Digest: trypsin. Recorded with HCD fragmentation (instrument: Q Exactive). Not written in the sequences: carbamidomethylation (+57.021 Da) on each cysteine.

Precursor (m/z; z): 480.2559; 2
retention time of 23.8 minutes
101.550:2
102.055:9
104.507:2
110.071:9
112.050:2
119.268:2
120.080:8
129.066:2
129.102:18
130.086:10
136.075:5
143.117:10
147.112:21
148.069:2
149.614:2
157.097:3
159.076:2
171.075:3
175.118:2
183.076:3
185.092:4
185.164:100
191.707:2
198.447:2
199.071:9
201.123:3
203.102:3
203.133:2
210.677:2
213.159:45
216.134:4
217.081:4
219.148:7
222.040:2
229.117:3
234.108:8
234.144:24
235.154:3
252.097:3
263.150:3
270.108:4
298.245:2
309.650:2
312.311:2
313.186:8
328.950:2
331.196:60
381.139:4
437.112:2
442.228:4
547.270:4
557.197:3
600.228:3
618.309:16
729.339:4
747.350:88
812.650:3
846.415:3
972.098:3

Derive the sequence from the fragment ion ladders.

Precursor record: m/z 480.2559 | charge 2+ | neutral mass 958.497 Da.

y ions: C-terminus first, starting mass water plus a proton (19.018):
y1 147.112: +128.094 = K
y2 234.144: +87.032 = S
y3 331.196: +97.052 = P
y5 547.270: +216.074 = possibly D + T, or E + S (order not shown)
y6 618.309: +71.039 = A
y7 747.350: +129.041 = E
y8 846.415: +99.065 = V
Last y ion to whole peptide (MH+): 113.09 = L/I

These steps get as far as LVEA<gap 216.074>PSK, leaving the gaps open. I and L are not distinguished.

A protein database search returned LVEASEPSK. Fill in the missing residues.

216.074: SE, 216.075 by calculation
Total: 958.497 Da calculated, 958.497 Da from the precursor.

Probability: 0.99
Assignments:
E immonium	102.06
y1-H2O	129.10
y1-NH3	130.09
y1	147.11
internal-PS-CO	157.10
internal-AS	159.08
internal-PS	185.09
a2	185.16
internal-SE-H2O	199.07
internal-VE-CO	201.12
b2	213.16
y2-H2O	216.13
internal-SE	217.08
internal-VE	229.12
y2	234.14
y3-H2O	313.19
y3	331.20
y4-H2O	442.23
y5	547.27
y6	618.31
y7-H2O	729.34
y7	747.35
y8	846.42